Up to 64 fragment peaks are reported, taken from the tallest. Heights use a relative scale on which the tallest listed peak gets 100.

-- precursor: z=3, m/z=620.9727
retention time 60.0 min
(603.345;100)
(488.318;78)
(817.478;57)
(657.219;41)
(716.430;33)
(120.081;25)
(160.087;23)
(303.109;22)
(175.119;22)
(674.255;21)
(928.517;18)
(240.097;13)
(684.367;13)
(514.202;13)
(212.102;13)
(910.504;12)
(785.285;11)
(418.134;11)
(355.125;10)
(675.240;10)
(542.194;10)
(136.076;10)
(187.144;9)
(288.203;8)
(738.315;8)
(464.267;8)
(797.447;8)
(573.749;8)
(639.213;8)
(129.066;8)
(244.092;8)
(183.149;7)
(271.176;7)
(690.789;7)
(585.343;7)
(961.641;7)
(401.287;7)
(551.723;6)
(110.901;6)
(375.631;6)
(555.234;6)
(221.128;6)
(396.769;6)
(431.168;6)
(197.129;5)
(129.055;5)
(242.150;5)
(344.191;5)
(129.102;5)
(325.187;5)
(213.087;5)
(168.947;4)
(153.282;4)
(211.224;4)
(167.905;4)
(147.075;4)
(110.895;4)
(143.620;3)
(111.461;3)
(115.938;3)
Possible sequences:
1. EQDWDQIQTIDSLLR via the M+1 peak (likely, 70%)
2. EQDWDQ[Deamidated]IQTIDSLLR (long shot, 15%)
Deamidation and a 13C precursor both add about 1 Da.
From protein: AMMECR1-like protein (AMMECR1L, Q6DCA0) | Location: 240-254 | Protein's organism: Homo sapiens | Measured neutral mass: 1859.896 Da (M+1 peak)
What each peak is for the first candidate: 175.119: y1 | 240.097: b2-H2O | 242.150: int(QI) | 244.092: int(QD) | 271.176: y2-NH3 | 288.203: y2 | 355.125: b3-H2O | 401.287: y3 | 464.267: y8-H2O++ | 488.318: y4 | 603.345: y5 | 657.219: b5-NH3 | 716.430: y6 | 817.478: y7 | 928.517: y8-NH3

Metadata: The sample is from Homo sapiens. Peptides were produced with trypsin as the protease. Fragment ions were generated by HCD.